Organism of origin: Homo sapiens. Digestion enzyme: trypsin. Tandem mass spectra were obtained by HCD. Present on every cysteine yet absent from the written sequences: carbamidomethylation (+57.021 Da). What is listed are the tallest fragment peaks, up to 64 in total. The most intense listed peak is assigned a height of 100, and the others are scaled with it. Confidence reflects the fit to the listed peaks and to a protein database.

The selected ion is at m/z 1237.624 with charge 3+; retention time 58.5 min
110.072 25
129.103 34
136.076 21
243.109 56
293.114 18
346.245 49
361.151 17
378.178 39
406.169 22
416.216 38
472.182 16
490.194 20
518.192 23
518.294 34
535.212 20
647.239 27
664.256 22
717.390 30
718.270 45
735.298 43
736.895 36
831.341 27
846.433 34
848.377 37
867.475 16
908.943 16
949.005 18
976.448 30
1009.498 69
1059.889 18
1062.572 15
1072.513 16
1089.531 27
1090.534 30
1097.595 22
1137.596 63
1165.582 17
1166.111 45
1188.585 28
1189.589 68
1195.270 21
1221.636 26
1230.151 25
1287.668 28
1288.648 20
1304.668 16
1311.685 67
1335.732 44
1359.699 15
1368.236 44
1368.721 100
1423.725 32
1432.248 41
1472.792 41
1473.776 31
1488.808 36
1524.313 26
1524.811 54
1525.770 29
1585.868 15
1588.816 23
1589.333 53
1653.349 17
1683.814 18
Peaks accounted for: y3+ 346.25, y5+ 518.29, y7+ 717.39, y8+ 846.43, y9+ 1009.50, y10+ 1137.60, y12+ 1335.73, y13+ 1472.79, y13++ 736.90, y14+ 1585.87, y19++ 1097.60, y20++ 1166.11, y21++ 1230.15, y22++ 1311.69, y23++ 1368.24, y24++ 1432.25, y25++ 1488.81, y26++ 1524.31, y27++ 1588.82, y28++ 1653.35, b3+ 243.11, b4+ 406.17, b5+ 535.21, b6+ 664.26, b7+ 735.30, b8+ 848.38, b9+ 976.45, b10+ 1089.53, b20++ 1188.59, y1-H2O+ 129.10, y21-NH3++ 1221.64, y23-NH3++ 1359.70, y24-NH3++ 1423.73, b5-NH3+ 518.19, b6-NH3+ 647.24, b7-NH3+ 718.27, b8-NH3+ 831.34, b10-NH3+ 1072.51, a4+ 378.18, internal YE 293.11, immonium H 110.07, immonium Y 136.08, b10+ isotope 1090.53, y26++ isotope 1524.81
Best match: AGNYEEALQLYQHAVQYFLHVVKYEAQGDKAK (confident)
Mods: none
Formula: C170H252N44O50
Backbone bonds with an ion: 20 of 31
Protein: Vacuolar protein sorting-associated protein 4B (VPS4B, O75351)
Stretches of unproven order: A1-N3, A14-F18, A26-Q27, G28-D29, K30-K32